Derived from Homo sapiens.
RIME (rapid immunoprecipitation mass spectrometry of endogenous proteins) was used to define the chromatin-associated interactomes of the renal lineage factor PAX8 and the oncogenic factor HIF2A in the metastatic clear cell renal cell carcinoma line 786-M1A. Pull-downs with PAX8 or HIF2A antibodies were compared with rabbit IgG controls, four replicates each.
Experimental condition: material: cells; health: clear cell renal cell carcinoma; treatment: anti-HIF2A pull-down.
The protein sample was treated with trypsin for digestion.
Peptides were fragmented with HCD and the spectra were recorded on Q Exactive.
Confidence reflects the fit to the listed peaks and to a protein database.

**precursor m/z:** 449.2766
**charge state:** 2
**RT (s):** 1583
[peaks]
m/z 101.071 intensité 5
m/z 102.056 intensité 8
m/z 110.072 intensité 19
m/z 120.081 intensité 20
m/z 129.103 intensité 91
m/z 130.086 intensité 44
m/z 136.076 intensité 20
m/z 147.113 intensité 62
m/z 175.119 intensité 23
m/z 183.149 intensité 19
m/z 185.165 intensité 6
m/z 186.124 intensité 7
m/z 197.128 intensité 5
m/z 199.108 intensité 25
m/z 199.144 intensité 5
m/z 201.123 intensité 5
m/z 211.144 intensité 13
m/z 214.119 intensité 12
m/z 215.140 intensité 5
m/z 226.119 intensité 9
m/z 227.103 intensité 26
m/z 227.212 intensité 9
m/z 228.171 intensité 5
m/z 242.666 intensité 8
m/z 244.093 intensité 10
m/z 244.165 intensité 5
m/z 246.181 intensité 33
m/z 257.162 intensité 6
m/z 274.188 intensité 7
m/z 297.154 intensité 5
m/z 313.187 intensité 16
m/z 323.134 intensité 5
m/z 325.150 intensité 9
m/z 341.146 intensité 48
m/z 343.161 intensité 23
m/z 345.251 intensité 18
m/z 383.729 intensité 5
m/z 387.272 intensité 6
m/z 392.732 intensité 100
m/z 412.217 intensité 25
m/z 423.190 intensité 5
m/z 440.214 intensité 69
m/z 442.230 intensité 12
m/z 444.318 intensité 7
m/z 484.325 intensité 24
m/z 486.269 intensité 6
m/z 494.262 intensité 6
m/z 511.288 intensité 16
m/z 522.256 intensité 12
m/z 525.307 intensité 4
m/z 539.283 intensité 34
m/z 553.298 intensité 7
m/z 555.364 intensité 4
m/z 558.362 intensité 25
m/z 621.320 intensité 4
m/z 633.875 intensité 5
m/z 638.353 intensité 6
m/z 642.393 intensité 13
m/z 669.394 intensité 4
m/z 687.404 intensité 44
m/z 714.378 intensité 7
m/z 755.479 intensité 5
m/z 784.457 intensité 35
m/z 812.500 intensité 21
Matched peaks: 147.11: y1; 246.18: y2; 244.17: y4++; 558.36: y5; 687.40: y6; 784.46: y7; 392.73: y7++; 211.14: b2; 539.28: b5; 129.10: y1-H2O; 130.09: y1-NH3; 228.17: y2-H2O; 669.39: y6-H2O; 383.73: y7-H2O++; 522.26: b5-NH3; 183.15: a2; 511.29: a5; 313.19: int(AQI); 442.23: int(EAQI); 638.35: int(PEAQIV); 101.07: immonium Q; 102.06: immonium E
Best candidate: LPEAQIVK [almost certain]
PTMs: none; Mass error: +6.2 ppm; Explained intensity: 52%; Observed mass: 896.539 Da; Termini: one end was not made by the enzyme; Residues the ladder does not order: none